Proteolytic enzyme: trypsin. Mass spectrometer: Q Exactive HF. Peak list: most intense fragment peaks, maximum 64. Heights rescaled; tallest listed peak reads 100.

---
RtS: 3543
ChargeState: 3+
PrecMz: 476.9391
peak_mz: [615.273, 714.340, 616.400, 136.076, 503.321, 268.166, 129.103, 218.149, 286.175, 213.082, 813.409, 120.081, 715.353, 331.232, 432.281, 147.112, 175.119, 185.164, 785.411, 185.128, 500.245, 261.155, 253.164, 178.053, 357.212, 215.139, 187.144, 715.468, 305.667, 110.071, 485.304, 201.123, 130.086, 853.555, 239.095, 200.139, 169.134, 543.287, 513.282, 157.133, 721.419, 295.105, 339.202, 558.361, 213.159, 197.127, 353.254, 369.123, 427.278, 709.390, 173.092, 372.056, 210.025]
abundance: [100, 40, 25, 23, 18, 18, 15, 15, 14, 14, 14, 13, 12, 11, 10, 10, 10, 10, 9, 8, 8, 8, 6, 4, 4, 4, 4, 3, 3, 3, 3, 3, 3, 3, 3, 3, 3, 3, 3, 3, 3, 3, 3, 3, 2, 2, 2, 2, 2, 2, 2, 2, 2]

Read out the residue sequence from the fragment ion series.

Given a precursor m/z of 476.9391 and a charge of 3+, the neutral mass equals 1427.795 Da.

y ions read from the C-terminal end; the starting point is water plus a proton (19.018):
y1 147.112: +128.094 = K
y2 218.149: +71.037 = A
y3 331.232: +113.083 = L/I
y4 432.281: +101.049 = T
y5 503.321: +71.040 = A
y6 616.400: +113.079 = L/I
y7 715.468: +99.068 = V
Remaining mass between the last y ion and MH+: 713.33 = an unassigned stretch

b ladder as read from the N-terminus, with a proton (1.007) as the base:
b(n) 500.245: +499.238 = an unassigned stretch
b(n) 615.273: +115.028 = D
b(n) 714.340: +99.067 = V
b(n) 813.409: +99.069 = V

Combined: <499.238>DVVLATLAK. These steps give only the mass of each gap. L = Leu or Ile.

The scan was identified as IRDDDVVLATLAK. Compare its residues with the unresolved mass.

499.238 Da is IRDD, whose residues add up to 499.239.
Whole peptide: calculated 1427.798 Da, measured 1427.795.

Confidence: very strong, 99%
Labelled peaks: y1-H2O = 129.103, y1-NH3 = 130.086, y1 = 147.112, internal LA-CO = 157.133, internal AT = 173.092, internal LA = 185.128, internal VL-CO = 185.164, internal TL-CO = 187.144, internal TL-H2O = 197.127, y2-H2O = 200.139, y2-NH3 = 201.123, internal VL = 213.159, internal TL = 215.139, y2 = 218.149, b2-NH3 = 253.164, internal LAT-H2O = 268.166, internal LAT = 286.175, y3 = 331.232, internal ATLA = 357.212, y4 = 432.281, y5-H2O = 485.304, b4 = 500.245, y5 = 503.321, b5 = 615.273, y6 = 616.400, b6 = 714.340, y7 = 715.468, a7 = 785.411, b7 = 813.409